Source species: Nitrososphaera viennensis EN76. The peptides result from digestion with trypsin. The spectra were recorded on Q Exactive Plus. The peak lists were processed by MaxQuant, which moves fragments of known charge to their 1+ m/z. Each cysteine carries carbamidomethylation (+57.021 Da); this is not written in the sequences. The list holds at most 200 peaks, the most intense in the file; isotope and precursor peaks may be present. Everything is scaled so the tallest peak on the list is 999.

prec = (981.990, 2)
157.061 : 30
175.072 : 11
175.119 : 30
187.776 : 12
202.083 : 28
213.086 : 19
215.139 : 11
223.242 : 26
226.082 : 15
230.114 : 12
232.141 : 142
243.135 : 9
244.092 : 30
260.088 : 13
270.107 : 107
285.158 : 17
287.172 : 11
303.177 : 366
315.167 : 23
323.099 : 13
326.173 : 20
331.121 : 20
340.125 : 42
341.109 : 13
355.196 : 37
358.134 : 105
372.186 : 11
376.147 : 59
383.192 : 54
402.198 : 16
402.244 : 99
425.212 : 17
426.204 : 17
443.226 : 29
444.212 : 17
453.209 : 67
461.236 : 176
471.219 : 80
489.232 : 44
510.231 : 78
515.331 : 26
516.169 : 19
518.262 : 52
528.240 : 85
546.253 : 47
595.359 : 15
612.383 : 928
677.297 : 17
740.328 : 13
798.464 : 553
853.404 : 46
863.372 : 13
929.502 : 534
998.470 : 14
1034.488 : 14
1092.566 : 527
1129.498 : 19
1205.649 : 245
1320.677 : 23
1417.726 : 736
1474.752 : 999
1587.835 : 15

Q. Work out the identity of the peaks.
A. 1474.752 -> y13, 612.383 -> y6, 1417.726 -> y12, 798.464 -> y7, 929.502 -> y8, 1092.566 -> y9, 303.177 -> y3, 1205.649 -> y10, 461.236 -> a6, 232.141 -> y2, 270.107 -> int. GPD, 358.134 -> b5-H2O, 402.244 -> y4, 528.240 -> b7-H2O, 471.219 -> b6-H2O, 376.147 -> b5, 383.192 -> int. LGPD, 546.253 -> b7, 853.404 -> b10-H2O, 489.232 -> b6, 244.092 -> b3-H2O, 175.119 -> y1, 157.061 -> b2-H2O, 202.083 -> int. SGG, 515.331 -> y5, 1320.677 -> y11, 315.167 -> int. SGGL, 326.173 -> int. PDL, 213.086 -> int. PD, 285.158 -> int. GGLG, 1587.835 -> y14, 595.359 -> y6-NH3, 1034.488 -> b11, 740.328 -> b9-H2O, 175.072 -> b2

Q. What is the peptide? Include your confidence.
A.
* SSSGGLGPDLYMWPLVAGR: very strong, 99%

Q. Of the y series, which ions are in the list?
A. y1, y2, y3, y4, y5, y6, y7, y8, y9, y10, y11, y12, y13 and y14.

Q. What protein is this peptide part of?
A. Uncharacterized protein (NVIE_011160, A0A060HP55), residues 5 to 23.

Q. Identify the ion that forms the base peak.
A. For m/z 1474.752, the assignment is y13: the last 13 residues (GPDLYMWPLVAGR), charge 1+.

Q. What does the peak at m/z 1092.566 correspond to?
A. The identity of the m/z 1092.566 peak is y9: the last 9 residues (YMWPLVAGR), charge 1+.